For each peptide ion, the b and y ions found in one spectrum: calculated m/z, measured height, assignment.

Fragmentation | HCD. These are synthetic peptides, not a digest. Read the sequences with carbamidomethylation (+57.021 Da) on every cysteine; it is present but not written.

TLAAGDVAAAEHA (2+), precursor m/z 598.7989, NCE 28
<pre>
215.139	999 b2
227.114	130 y2
286.176	559 b3
356.156	80 y3
357.213	120 b4
427.194	120 y4
456.215	30 y10^2
491.733	100 y11^2
498.231	170 y5
529.262	50 b6
548.275	30 y12^2
554.275	20 b12^2
569.268	340 y6
628.330	30 b7
668.336	160 y7
699.367	10 b8
783.363	110 y8
840.385	490 y9
911.422	450 y10
982.459	829 y11
</pre>

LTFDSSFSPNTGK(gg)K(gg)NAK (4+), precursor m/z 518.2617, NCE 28
<pre>
147.113	40 y1
215.139	100 b2
218.150	20 y2
332.193	30 y3
395.883	110 y9^3
424.893	40 y10^3
477.234	50 b4
487.773	20 y7^2
544.794	90 y8^2
564.266	40 b5
574.331	60 y4
593.320	999 y9^2
636.836	430 y10^2
651.298	30 b6
710.371	130 y11^2
753.887	40 y12^2
797.403	50 y13^2
798.367	30 b7
854.916	70 y14^2
873.490	70 y6
974.538	60 y7
1088.581	30 y8
</pre>

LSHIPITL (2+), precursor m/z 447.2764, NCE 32
<pre>
132.102	440 y1
201.123	20 b2
233.150	490 y2
274.663	50 b5^2
338.182	999 b3
381.729	50 b7^2
443.286	20 y4
451.266	609 b4
548.319	220 b5
661.403	160 b6
762.451	40 b7
</pre>

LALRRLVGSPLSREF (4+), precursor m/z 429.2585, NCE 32
<pre>
166.086	50 y1
305.711	10 b5^2
374.703	10 y6^2
440.298	90 b8^2
451.230	30 y3
483.814	999 b9^2
532.340	10 b10^2
538.262	519 y4
651.346	60 y5
</pre>

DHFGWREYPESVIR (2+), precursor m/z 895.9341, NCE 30
<pre>
175.119	130 y1
253.093	120 b2
288.203	10 y2
400.162	50 b3
457.183	20 b4
474.303	100 y4
696.357	10 y11^2
700.399	40 y6
702.802	40 b11^2
752.336	20 b12^2
769.891	40 y12^2
799.363	10 b6
808.878	10 b13^2
838.421	999 y13^2
863.462	50 y7
928.406	20 b7
992.505	30 y8
1091.469	20 b8
1317.565	40 b10
1503.665	10 b12
1616.749	20 b13
</pre>

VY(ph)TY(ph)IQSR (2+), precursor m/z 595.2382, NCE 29
<pre>
175.119	120 y1
262.151	130 y2
343.105	559 b2
390.210	160 y3
424.189	50 y6^2
444.153	80 b3
503.294	180 y4
545.704	90 y7^2
687.183	60 b4
746.323	230 y5
847.371	999 y6
1090.401	390 y7
</pre>

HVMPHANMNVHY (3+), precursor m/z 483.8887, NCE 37
<pre>
182.081	410 y1
237.135	559 b2
301.647	470 b5^2
319.140	709 y2
337.166	220 b6^2
368.175	340 b3
394.187	999 b7^2
418.208	60 y3
459.707	270 b8^2
465.228	130 b4
493.219	80 y8^2
516.729	400 b9^2
532.251	50 y4
541.745	30 y9^2
602.287	110 b5
663.292	50 y5
673.324	50 b6
777.335	50 y6
848.372	70 y7
918.407	30 b8
985.431	20 y8
1032.450	60 b9
1082.484	20 y9
</pre>

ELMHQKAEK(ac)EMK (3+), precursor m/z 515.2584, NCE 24
<pre>
147.113	160 y1
243.134	230 b2
278.153	350 y2
389.194	100 y6^2
453.242	90 y7^2
511.233	20 b4
517.271	170 y8^2
577.301	100 y4
585.800	629 y9^2
633.811	310 b10^2
639.292	80 b5
651.321	999 y10^2
699.331	100 b11^2
706.344	140 y5
707.863	130 y11^2
767.387	30 b6
777.381	150 y6
</pre>

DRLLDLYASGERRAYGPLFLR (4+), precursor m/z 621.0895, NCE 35
<pre>
175.119	579 y1
272.135	120 b2
288.203	30 y2
307.169	30 b5^2
323.208	80 y5^2
351.719	30 y6^2
363.711	20 b6^2
385.219	40 b3
416.916	669 y10^3
435.271	80 y3
445.243	40 b7^2
459.930	10 y11^3
478.937	30 y12^3
480.761	20 b8^2
498.303	100 b4
507.948	50 y13^3
515.943	120 b13^3
531.627	60 y14^3
539.622	20 b14^3
546.819	30 y9^2
548.355	50 y4
585.981	90 y15^3
593.976	40 b15^3
612.983	130 b16^3
613.330	959 b5
623.676	999 y16^3
624.870	40 y10^2
662.018	240 y17^3
683.029	160 b18^3
695.360	20 b12^2
699.713	280 y18^3
702.430	100 y6
717.902	30 y12^2
726.414	440 b6
732.052	300 b19^3
737.408	350 y19^3
761.418	80 y13^2
769.746	230 b20^3
789.441	130 y20^3
796.936	50 y14^2
865.493	30 y7
889.478	90 b7
936.530	30 y8
1233.611	10 b11
</pre>

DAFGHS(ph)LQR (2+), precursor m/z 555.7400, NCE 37
<pre>
175.119	999 y1
187.071	270 b2
303.178	140 y2
334.140	60 b3
360.663	280 y5^2
389.174	320 y6^2
416.262	260 y3
462.708	110 y7^2
528.220	50 b5
583.260	130 y4
777.340	100 y6
</pre>

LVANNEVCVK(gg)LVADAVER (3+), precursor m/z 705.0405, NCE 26
<pre>
175.119	40 y1
213.160	330 b2
284.197	60 b3
304.162	30 y2
398.240	20 b4
403.230	30 y3
474.267	90 y4
512.283	20 b5
557.814	140 y9^2
589.294	200 y5
607.349	30 y10^2
621.319	40 b10^2
641.325	60 b6
660.331	579 y6
677.861	30 b11^2
687.364	100 y11^2
736.898	80 y12^2
740.394	60 b7
759.400	410 y7
762.914	10 b13^2
801.419	80 y13^2
858.441	90 y14^2
872.484	290 y8
900.424	50 b8
915.462	160 y15^2
950.981	999 y16^2
999.493	80 b9
1000.515	120 y17^2
1114.621	110 y9
1241.631	40 b10
1373.721	90 y11
1472.789	40 y12
</pre>